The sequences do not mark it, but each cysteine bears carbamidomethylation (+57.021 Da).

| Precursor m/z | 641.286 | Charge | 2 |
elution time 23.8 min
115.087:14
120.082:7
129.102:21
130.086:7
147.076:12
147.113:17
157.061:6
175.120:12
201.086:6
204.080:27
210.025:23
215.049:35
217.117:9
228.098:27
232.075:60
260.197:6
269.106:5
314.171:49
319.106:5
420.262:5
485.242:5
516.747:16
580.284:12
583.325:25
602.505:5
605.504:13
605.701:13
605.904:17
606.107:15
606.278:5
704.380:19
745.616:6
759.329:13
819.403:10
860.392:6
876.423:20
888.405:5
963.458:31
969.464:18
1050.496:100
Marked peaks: 147.113 [y1] | 260.197 [y2] | 704.380 [y6] | 819.403 [y7] | 876.423 [y8] | 963.458 [y9] | 1050.496 [y10] | 232.075 [b2] | 319.106 [b3] | 129.102 [y1-18] | 130.086 [y1-17] | 516.747 [y10-18^2] | 204.080 [a2]
Best match: ACSSGDTDEVLK - confident
Calculated mass: 1280.5554 Da | Bond coverage: 7 of 11 | Protein's organism: Homo sapiens | Neutral mass: 1280.557 Da | Order not fixed by the main ion series: A1-C2, T7-V10

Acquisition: Sample source (organism): Homo sapiens. Recorded for this sample: strain: HEK293T; medium: DMEM with 10% fetal calf serum and 2 mM glutamine; method: Q Exactive, HCD, label-free. Fragmentation type: HCD.